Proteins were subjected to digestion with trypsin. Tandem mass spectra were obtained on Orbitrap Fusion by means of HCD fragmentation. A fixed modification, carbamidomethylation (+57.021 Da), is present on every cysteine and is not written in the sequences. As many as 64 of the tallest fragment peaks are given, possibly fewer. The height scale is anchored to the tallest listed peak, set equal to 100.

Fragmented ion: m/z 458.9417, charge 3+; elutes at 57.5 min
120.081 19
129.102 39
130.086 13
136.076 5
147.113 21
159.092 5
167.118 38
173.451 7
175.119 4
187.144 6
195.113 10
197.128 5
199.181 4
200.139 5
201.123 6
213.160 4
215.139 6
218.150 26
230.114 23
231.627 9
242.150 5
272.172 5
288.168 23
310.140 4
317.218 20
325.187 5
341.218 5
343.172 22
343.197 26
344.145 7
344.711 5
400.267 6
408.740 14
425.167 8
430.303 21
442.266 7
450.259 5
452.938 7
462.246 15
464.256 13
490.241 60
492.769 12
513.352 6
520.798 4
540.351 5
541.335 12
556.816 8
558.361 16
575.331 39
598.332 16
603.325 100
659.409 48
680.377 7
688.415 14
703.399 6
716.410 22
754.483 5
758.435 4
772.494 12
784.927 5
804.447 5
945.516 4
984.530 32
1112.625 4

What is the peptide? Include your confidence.
ARDFLLTQLVAK 99%

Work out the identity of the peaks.
120.081 imm(F), 129.102 y1-H2O+, 130.086 y1-NH3+, 147.113 y1+, 187.144 int LT-CO, 197.128 int LT-H2O, 200.139 y2-H2O+, 201.123 y2-NH3+, 213.160 int LV, 215.139 int LT, 218.150 y2+, 230.114 int TQ, 242.150 int QL, 317.218 y3+, 325.187 int LTQ-H2O, 341.218 int QLV, 343.172 b3+, 343.197 int LTQ, 430.303 y4+, 442.266 int TQLV, 452.938 parent-H2O+++, 462.246 a4+, 464.256 b8-H2O++, 490.241 b4+, 520.798 b9-H2O++, 541.335 y5-NH3+, 558.361 y5+, 575.331 a5+, 603.325 b5+, 659.409 y6+, 688.415 a6+, 716.410 b6+, 754.483 y7-H2O+, 772.494 y7+, 945.516 b8+

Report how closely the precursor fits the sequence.
The calculated m/z equals 458.9416; accordingly, the error equals +0.1 ppm.

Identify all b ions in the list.
b3, b4, b5, b6 and b8.

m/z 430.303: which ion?
m/z 430.303 corresponds to y4+, i.e. the last 4 residues (LVAK), charge 1+.

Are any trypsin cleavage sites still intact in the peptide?
The peptide has 1, after R2.